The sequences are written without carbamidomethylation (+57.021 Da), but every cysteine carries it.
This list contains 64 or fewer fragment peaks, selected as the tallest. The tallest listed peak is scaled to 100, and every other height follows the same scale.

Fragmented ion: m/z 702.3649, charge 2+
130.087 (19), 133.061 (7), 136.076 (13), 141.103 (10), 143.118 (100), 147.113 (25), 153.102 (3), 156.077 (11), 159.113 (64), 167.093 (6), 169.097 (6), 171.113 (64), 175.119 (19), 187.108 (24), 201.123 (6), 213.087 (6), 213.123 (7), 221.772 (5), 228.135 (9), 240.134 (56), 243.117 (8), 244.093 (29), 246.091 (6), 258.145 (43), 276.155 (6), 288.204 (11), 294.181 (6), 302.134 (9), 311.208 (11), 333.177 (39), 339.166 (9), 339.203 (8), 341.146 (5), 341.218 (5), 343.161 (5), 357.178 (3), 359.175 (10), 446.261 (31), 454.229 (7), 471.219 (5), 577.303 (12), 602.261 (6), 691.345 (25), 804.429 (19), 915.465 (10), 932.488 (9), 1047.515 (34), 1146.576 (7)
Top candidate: GLSVDQLNMLGEK
Reliability: near certain, 99%
Runners-up: none close
Modified residues: none; Matched intensity: 83%; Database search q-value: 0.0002; Order not fixed by the main ion series: G1-L2
Fragment matches:
y1-NH3: 130.087
a2: 143.118
y1: 147.113
b2-H2O: 153.102
int SV-CO: 159.113
int SV-H2O: 169.097
b2: 171.113
int SV: 187.108
int LS: 201.123
int LN: 228.135
b3-H2O: 240.134
int DQ: 244.093
int NM: 246.091
b3: 258.145
y2: 276.155
int SVD: 302.134
y3: 333.177
b4-H2O: 339.203
int VDQ: 343.161
int DQL: 357.178
int LNM: 359.175
y4: 446.261
b5-H2O: 454.229
int DQLN: 471.219
y5: 577.303
y6: 691.345
y7: 804.429
y8-NH3: 915.465
y8: 932.488
y9: 1047.515
y10: 1146.576

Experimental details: Organism: Equus caballus. Synovial fluid treated with hyaluronidase, low-abundance proteins enriched with ProteoMiner beads, on-bead trypsin digestion with RapiGest; nano-LC C18 2 h gradient, Q Exactive HF positive DDA top12 HCD; Progenesis QI label-free quantification. Conditions of this sample: material: synovial fluid; health: healthy; collection: post mortem, abattoir; extract: ProteoMiner low-abundance protein enrichment, on-bead tryptic digest. Proteins were cut into peptides with trypsin.